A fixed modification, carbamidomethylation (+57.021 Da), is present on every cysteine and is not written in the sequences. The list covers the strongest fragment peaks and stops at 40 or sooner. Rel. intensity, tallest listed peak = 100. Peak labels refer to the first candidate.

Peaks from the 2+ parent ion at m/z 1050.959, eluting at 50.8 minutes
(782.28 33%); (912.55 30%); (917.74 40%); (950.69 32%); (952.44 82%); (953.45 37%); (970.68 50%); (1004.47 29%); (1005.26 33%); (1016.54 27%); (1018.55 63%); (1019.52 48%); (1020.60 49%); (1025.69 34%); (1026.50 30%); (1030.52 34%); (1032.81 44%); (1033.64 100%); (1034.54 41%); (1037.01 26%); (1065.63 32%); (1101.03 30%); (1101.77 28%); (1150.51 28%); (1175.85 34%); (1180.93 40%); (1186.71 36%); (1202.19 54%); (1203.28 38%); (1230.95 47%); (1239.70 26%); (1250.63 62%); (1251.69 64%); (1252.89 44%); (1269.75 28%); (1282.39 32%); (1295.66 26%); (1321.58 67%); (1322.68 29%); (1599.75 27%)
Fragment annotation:
y6 782.28
y8 +GL 952.44
y9 +L 1065.63
y11 +GQ 1250.63
y12 +A 1321.58
y8 isotope 953.45
y12 isotope 1322.68
Peptide: CWGVNYAGQLGLEDM[Oxidation]DTR
Chance of being right: 0.90
Modifications: oxidation on M15 | Molecular formula: C88H133N25O31S2 | Calculated monoisotopic mass: 2099.9041 Da | Intensity explained: 21% | Bond coverage: 5 of 17 | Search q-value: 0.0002 | Protein match: Regulator of chromosome condensation (CHLRE_08g370900v5, A0A2K3DH76) | Location: 315-332 | Organism: Chlamydomonas reinhardtii | Precursor neutral mass: 2099.903 Da | Order taken from the database: C1-Y6, G8-Q9, G11-L12, E13-R18

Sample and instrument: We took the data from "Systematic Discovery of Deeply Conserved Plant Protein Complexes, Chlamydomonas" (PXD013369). Sampled organism(s): Chlamydomonas reinhardtii. Conditions of this sample: run type: fraction series; material: whole cells; fraction: 50. Enzymatic digestion was performed using trypsin. Peptides were fragmented with CID. The fragment scans are low resolution (about ±0.5 m/z).